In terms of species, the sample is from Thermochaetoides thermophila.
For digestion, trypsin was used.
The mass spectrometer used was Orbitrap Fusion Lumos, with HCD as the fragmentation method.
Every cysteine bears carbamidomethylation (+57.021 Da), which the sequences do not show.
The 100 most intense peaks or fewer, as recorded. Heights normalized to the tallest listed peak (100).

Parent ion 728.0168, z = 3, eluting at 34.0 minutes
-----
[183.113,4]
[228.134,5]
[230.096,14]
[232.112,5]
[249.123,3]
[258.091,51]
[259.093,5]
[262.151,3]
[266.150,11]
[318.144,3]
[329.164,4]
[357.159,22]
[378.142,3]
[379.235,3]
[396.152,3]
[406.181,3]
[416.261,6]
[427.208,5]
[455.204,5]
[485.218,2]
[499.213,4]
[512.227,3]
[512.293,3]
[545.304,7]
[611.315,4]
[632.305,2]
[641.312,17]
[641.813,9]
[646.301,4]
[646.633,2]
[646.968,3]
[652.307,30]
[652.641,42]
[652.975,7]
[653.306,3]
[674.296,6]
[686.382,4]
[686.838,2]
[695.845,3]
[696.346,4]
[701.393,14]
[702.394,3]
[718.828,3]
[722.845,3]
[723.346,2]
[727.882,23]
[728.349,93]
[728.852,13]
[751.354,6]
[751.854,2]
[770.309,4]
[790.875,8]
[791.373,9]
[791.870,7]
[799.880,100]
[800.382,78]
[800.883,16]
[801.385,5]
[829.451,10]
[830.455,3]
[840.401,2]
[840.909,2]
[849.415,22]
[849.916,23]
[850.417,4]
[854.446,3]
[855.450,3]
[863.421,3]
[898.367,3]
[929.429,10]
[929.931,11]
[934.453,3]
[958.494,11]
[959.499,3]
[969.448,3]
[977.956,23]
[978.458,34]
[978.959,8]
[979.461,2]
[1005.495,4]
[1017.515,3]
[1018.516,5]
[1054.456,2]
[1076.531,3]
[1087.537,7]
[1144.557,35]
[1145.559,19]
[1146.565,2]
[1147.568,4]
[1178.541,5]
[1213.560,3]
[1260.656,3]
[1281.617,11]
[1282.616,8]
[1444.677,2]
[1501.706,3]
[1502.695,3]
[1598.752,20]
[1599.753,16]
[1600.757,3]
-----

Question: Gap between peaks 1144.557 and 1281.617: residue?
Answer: The peaks are 137.060 apart, matching histidine (H) with residue mass 137.059.

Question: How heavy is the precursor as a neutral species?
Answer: The neutral mass is 2181.029 Da, from (m/z − 1.00728) × 3.

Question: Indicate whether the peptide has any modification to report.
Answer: No, none to report.

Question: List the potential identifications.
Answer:
* AGVPCVPGYHGEEQGVEQLR - 0.99

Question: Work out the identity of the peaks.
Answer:
416.261 y3 +QLR
545.304 y4 +E
701.393 y6 +GV
829.451 y7 +Q
958.494 y8 +E
1087.537 y9 +E
1144.557 y10 +G
1281.617 y11 +H
641.312 y11(2+)
1444.677 y12 +Y
722.845 y12(2+)
1501.706 y13 +G
751.354 y13(2+)
1598.752 y14 +P
799.880 y14(2+)
849.415 y15(2+) +V
929.429 y16(2+) +C
977.956 y17(2+) +P
652.307 y17(3+)
228.134 b3 +AGV
485.218 b5 +PC
632.305 y11-H2O(2+)
790.875 y14-H2O(2+)
791.373 y14-NH3(2+)
840.401 y15-H2O(2+)
969.448 y17-NH3(2+)
230.096 int PC-CO
258.091 int PC
259.093 int EE
318.144 int PGY
357.159 int VPC
455.204 int PGYH
512.227 int PGYHG
674.296 int PCVPGY
641.813 y11(2+) iso1
652.641 y17(3+) iso1
652.975 y17(3+) iso2
653.306 y17(3+) iso3
702.394 y6 iso1
723.346 y12(2+) iso1
751.854 y13(2+) iso1
791.870 y14-NH3(2+) iso1
800.382 y14(2+) iso1
800.883 y14(2+) iso2
801.385 y14(2+) iso3
830.455 y7 iso1
840.909 y15-H2O(2+) iso1
849.916 y15(2+) iso1
850.417 y15(2+) iso2
929.931 y16(2+) iso1
959.499 y8 iso1
978.458 y17(2+) iso1
978.959 y17(2+) iso2
979.461 y17(2+) iso3
1145.559 y10 iso1
1146.565 y10 iso2
1282.616 y11 iso1
1599.753 y14 iso1
1600.757 y14 iso2